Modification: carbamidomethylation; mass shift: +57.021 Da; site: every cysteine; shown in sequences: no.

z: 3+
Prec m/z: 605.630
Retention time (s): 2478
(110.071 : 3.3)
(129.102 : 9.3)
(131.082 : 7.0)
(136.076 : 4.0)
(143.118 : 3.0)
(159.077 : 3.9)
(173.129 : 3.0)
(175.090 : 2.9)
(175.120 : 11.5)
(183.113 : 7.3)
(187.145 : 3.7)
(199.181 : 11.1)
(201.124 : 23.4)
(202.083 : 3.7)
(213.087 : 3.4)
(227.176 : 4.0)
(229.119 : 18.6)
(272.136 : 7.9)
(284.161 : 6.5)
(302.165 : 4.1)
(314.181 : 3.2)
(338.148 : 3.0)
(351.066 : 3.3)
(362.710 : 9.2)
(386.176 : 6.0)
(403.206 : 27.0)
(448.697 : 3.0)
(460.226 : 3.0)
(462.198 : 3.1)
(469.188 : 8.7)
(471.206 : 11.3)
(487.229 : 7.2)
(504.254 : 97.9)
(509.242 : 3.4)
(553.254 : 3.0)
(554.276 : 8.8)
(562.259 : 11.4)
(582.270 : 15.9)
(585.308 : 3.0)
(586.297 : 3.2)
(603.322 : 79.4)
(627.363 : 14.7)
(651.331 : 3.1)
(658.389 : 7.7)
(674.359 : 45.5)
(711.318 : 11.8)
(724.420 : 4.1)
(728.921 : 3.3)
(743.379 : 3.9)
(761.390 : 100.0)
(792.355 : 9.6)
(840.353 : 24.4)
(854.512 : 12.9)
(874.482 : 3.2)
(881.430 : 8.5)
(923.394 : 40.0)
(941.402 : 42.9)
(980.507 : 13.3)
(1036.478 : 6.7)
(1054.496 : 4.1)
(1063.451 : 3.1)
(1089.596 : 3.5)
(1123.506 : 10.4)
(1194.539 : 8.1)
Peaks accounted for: 110.071 [H immonium], 131.082 [int(SA-28)], 159.077 [int(SA)], 173.129 [int(LS-28)], 175.090 [a2], 175.120 [y1], 183.113 [int(LS-18)], 201.124 [int(LS)], 272.136 [y2-17], 302.165 [y5(2+)], 338.148 [int(AEH)], 386.176 [y3-17], 403.206 [y3], 462.198 [b8-18(2+)], 469.188 [b4], 471.206 [b8(2+)], 487.229 [y4-17], 504.254 [y4], 554.276 [a5], 562.259 [b10-18(2+)], 582.270 [b5], 585.308 [y5-18], 586.297 [y5-17], 603.322 [y5], 674.359 [y6], 711.318 [b6], 743.379 [y7-18], 761.390 [y7], 840.353 [b7], 874.482 [y8], 923.394 [b8-18], 941.402 [b8], 1036.478 [b9-18], 1054.496 [b9], 1123.506 [b10-18], 1194.539 [b11-18]
Shortlist:
1) MAEHLEETLSAVTNNR (prob. 0.99)
Theoretical neutral mass: 1813.8629 Da | Explained intensity: 79% | Backbone bonds with an ion: 11 of 15 | From protein: Eukaryotic translation initiation factor 4E transporter (EIF4ENIF1, Q9NRA8) | Species: Homo sapiens | Order not shown by the fragments: M1-H4

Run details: Sample source (organism): Homo sapiens. Fragmented by HCD.